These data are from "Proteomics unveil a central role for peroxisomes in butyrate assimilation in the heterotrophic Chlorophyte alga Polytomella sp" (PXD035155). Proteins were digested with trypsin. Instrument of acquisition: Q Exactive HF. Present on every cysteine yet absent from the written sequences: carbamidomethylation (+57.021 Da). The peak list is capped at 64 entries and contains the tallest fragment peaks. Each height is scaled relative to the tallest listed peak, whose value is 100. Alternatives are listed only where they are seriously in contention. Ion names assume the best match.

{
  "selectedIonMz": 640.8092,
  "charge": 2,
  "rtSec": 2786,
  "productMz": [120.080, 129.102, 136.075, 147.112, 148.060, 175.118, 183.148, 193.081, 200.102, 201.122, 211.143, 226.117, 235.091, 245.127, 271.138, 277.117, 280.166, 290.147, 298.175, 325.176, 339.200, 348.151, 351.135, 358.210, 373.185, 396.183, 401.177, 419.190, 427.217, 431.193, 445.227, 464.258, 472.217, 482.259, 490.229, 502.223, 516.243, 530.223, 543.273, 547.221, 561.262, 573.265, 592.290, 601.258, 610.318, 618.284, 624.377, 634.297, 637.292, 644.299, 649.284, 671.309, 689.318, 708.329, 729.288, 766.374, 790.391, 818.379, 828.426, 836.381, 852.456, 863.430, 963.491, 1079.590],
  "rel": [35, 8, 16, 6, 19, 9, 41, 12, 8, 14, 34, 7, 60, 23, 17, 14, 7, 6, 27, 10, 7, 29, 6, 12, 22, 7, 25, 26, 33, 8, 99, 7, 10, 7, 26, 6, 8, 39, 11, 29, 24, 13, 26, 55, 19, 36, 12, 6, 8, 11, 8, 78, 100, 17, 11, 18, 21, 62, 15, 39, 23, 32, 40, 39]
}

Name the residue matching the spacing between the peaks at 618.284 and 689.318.
For a gap of 71.034, the match is alanine (A), with residue mass 71.037.

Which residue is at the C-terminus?
The residue is glutamate (E).

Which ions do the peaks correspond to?
689.318 -> b7; 445.227 -> y4; 671.309 -> b7-H2O; 818.379 -> b8-H2O; 235.091 -> y2; 601.258 -> b6-NH3; 183.148 -> internal PL-CO; 836.381 -> b8; 530.223 -> b5-NH3; 618.284 -> b6; 120.080 -> immonium F; 211.143 -> internal PL; 427.217 -> y4-H2O; 348.151 -> internal AFE; 298.175 -> internal PLS; 592.290 -> y5; 419.190 -> internal AAFE; 401.177 -> b4-NH3; 245.127 -> internal FP; 148.060 -> y1; 271.138 -> b3; 201.122 -> internal LS; 277.117 -> internal FE; 358.210 -> internal FPL; 200.102 -> b2; 280.166 -> internal PLS-H2O; 290.147 -> internal AAF

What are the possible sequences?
{"QAAFEAAFPLSE": 0.99}

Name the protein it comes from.
Uncharacterized protein (PPAR00522_LOCUS350, A0A7S0UMB8, Polytomella parva), residues 89 to 100.